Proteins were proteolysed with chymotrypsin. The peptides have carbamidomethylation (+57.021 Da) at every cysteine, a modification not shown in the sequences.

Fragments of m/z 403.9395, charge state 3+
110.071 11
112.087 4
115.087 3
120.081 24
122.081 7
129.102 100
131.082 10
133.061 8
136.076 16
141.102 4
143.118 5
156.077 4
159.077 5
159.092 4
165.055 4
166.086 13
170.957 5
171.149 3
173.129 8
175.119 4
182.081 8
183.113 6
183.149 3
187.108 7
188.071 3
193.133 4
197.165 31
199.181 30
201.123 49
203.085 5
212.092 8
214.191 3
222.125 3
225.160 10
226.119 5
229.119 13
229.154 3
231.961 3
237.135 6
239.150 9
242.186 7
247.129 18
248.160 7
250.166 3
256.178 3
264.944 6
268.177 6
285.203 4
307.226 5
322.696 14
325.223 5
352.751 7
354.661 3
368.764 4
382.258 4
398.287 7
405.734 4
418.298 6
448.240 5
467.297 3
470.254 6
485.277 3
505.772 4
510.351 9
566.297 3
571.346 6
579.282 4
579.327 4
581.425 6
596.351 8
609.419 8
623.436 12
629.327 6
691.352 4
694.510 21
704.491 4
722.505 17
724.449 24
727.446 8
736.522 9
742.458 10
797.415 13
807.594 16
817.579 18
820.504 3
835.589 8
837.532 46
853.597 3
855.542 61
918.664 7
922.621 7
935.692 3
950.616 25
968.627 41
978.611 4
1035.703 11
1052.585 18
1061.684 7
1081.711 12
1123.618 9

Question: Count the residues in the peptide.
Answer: 10 amino acid residues.

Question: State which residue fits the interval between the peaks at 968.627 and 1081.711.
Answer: That is a gap of 113.084, so it matches leucine or isoleucine (L/I) (residue mass 113.084).

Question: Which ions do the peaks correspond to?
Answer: 855.542 = y7+, 837.532 = y7-H2O+, 968.627 = y8+, 950.616 = y8-H2O+, 247.129 = y2+, 229.119 = y2-H2O+, 1081.711 = y9+, 225.160 = b2-NH3+, 510.351 = KRPK internal, 736.522 = b6+, 727.446 = y6+, 1061.684 = b9-NH3+, 398.287 = IKR internal, 242.186 = b2+, 571.346 = y5+, 325.223 = PKV internal, 368.764 = b6++, 112.087 = imm R-NH3, 382.258 = KRP internal, 214.191 = a2+

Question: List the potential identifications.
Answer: KIIKRPKVDL (confidence 98%)

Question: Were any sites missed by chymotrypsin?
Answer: Count: 0.